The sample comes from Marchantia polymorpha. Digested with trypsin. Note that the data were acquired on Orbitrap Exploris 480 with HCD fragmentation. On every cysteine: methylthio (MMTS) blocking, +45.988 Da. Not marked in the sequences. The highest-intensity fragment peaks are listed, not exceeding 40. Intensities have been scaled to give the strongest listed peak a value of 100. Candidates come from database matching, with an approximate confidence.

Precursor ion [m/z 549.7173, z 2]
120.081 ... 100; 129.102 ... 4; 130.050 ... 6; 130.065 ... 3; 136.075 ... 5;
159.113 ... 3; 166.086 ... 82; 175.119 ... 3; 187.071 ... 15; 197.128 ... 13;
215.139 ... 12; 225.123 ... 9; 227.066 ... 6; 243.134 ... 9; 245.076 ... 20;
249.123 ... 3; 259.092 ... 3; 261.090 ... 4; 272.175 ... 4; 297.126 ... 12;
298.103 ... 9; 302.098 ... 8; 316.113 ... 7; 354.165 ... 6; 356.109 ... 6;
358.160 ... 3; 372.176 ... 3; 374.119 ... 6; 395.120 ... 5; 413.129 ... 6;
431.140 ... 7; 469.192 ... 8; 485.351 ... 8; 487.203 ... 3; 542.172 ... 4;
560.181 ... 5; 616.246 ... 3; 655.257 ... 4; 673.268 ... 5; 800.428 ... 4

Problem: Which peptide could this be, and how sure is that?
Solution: ELEDEGEMF (99%)

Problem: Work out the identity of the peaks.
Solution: 120.081 imm(F); 166.086 y1+; 187.071 EG internal; 215.139 a2+; 225.123 b2-H2O+; 227.066 ED-H2O internal; 243.134 b2+; 245.076 ED internal; 261.090 EM internal; 297.126 y2+; 298.103 EGE-H2O internal; 302.098 DEG internal; 316.113 EGE internal; 354.165 b3-H2O+; 356.109 EDE-H2O internal; 358.160 LED internal; 372.176 b3+; 374.119 EDE internal; 431.140 EDEG internal; 469.192 b4-H2O+; 487.203 b4+; 616.246 b5+; 655.257 b6-H2O+; 673.268 b6+